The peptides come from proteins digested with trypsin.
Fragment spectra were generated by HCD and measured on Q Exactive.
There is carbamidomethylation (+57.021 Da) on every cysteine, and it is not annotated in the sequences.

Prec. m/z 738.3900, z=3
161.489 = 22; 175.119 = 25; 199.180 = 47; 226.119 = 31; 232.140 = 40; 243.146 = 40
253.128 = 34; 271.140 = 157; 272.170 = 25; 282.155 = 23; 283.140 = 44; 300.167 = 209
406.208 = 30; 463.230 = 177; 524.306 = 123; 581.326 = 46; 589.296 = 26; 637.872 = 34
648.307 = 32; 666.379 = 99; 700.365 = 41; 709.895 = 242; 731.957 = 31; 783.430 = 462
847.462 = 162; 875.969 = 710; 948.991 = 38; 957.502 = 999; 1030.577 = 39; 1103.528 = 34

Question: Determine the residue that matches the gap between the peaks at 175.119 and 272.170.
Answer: The gap equals 97.051 and corresponds to proline (P), which has a residue mass of 97.053.

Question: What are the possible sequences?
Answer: GK[+114.0429]YGQFSGLNPGGRPITPPR
P(correct): 99%
Could also be: none

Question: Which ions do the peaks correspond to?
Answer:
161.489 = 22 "unassigned"; 175.119 = 25 "y1"; 199.180 = 47 "unassigned"; 226.119 = 31 "unassigned"; 232.140 = 40 "unassigned"; 243.146 = 40 "unassigned"
253.128 = 34 "unassigned"; 271.140 = 157 "unassigned"; 272.170 = 25 "y2"; 282.155 = 23 "b2-H2O"; 283.140 = 44 "b2-NH3"; 300.167 = 209 "b2"
406.208 = 30 "int. K[+114.0429]Y"; 463.230 = 177 "b3"; 524.306 = 123 "y10²⁺"; 581.326 = 46 "y11²⁺"; 589.296 = 26 "unassigned"; 637.872 = 34 "y12²⁺"
648.307 = 32 "b5"; 666.379 = 99 "y13²⁺"; 700.365 = 41 "unassigned"; 709.895 = 242 "y14²⁺"; 731.957 = 31 "unassigned"; 783.430 = 462 "y15²⁺"
847.462 = 162 "y16²⁺"; 875.969 = 710 "y17²⁺"; 948.991 = 38 "y18-NH3²⁺"; 957.502 = 999 "y18²⁺"; 1030.577 = 39 "y10-NH3"; 1103.528 = 34 "unassigned"